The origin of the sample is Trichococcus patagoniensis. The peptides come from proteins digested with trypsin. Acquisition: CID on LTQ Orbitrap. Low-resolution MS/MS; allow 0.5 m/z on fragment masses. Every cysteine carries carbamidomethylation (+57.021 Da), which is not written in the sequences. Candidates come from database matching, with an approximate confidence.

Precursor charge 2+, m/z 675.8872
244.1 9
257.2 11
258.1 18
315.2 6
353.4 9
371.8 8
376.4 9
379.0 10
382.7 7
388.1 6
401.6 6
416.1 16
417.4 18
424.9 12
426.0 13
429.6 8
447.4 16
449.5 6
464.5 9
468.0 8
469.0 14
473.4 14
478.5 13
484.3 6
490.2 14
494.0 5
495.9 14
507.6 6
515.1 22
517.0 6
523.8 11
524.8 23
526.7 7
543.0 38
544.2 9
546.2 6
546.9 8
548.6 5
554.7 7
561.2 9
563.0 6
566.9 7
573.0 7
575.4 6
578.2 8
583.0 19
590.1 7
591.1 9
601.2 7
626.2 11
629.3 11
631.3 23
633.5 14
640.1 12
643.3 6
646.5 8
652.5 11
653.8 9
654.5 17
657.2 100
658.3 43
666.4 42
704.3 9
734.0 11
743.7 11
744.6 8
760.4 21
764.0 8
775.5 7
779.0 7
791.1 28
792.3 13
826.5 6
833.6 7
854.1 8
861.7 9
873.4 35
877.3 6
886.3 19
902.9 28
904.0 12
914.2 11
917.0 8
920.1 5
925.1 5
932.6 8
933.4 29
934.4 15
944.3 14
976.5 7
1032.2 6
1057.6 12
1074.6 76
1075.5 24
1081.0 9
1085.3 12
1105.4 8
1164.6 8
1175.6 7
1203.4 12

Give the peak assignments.
y4 = 447.4, y6 = 631.3, y7 = 760.4, y8 = 873.4, y11 = 1164.6, y11²⁺ = 583.0, b3 = 244.1, b6 = 591.1, precursor-H2O²⁺ = 666.4

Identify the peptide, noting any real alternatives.
VSGYALELAKATK
Match confidence: 0.99

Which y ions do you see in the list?
y4, y6, y7, y8 and y11.